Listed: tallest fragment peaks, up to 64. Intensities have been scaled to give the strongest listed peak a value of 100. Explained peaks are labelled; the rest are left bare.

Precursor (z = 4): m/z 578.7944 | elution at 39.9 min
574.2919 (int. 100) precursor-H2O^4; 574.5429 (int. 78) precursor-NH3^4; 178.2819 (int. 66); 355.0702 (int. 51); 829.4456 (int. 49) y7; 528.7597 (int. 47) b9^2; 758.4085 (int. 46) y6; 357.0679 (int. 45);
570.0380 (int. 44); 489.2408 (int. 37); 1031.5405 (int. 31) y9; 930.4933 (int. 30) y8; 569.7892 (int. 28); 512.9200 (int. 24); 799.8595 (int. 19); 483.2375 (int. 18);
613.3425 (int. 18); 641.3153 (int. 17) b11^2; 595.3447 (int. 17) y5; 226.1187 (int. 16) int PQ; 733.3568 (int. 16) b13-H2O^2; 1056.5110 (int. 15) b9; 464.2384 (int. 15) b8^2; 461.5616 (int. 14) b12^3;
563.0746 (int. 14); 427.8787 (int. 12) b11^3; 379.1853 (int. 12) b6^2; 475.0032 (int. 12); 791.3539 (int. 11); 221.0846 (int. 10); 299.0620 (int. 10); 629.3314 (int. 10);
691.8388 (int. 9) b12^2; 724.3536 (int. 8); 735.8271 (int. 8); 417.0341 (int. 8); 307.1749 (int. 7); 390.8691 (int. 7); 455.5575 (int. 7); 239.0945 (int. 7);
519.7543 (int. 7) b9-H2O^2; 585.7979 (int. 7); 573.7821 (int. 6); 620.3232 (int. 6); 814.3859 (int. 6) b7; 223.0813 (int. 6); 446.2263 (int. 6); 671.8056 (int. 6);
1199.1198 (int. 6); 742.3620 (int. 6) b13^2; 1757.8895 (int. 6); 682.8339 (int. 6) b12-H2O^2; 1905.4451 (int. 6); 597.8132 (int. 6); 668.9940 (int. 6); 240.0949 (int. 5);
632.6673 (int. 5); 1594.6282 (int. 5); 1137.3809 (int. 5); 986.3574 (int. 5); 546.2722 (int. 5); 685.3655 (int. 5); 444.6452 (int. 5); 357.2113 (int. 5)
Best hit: KHQYEAGLEPQTTAYTFTVK, probability 0.90
Formula: C105H158N26O33; Theoretical neutral mass: 2311.1485 Da; Explained intensity: 48%; Cleavages seen: 9 of 19; From protein: D-alanine aminotransferase (dat, O07597); Taxon: Bacillus subtilis; Precursor neutral mass: 2311.148 Da

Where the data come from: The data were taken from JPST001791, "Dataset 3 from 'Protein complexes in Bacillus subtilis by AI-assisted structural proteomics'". The sample is from Bacillus subtilis subsp. subtilis str. 168. The sample: strain: 168; material: cells, soluble proteome; treatment: in-cell crosslinking with DSSO; extract: crosslinked peptides enriched by cation exchange and size exclusion chromatography. Cleaved with trypsin. Instrument used: Orbitrap Fusion Lumos.